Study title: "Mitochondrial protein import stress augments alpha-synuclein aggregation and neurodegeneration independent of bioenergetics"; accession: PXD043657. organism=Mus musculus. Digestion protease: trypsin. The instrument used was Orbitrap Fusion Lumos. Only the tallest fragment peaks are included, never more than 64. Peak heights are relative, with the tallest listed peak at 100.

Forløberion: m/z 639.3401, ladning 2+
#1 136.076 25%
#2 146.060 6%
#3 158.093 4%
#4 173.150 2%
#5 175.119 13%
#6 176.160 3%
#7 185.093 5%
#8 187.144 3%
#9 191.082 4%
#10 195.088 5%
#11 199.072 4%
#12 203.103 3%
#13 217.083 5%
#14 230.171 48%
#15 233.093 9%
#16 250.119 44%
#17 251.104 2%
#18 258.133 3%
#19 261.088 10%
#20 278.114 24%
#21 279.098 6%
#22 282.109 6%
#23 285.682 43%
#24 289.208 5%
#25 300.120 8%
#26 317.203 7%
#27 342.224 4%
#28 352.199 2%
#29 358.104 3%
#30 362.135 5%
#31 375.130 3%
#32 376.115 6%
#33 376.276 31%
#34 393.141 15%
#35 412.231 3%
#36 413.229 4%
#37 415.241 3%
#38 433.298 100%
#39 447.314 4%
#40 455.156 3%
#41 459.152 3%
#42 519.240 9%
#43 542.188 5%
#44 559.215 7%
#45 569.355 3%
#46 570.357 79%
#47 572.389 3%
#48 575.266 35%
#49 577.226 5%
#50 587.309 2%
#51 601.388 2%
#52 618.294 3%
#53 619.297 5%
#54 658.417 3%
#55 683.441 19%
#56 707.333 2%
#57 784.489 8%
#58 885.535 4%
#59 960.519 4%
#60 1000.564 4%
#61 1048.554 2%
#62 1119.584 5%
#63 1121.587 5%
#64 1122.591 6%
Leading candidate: NYDTTIHGK(+229.16)
Confidence in the match: 99%
Theoretical neutral mass: 1276.6615 Da
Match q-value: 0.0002
Residues the ladder does not order: N1-Y2
Peak annotations:
136.076 imm(Y)
185.093 internal TT-H2O
195.088 internal HG
199.072 internal DT-H2O
203.103 internal TT
217.083 internal DT
230.171 tag ion
250.119 a2
251.104 internal YD-CO
261.088 b2-NH3
278.114 b2
279.098 internal YD
342.224 y4++
352.199 internal TIH
375.130 b3-H2O
376.115 b3-NH3
376.276 y1
393.141 b3
433.298 y2
570.357 y3
577.226 b5-H2O
683.441 y4
784.489 y5
885.535 y6
1000.564 y7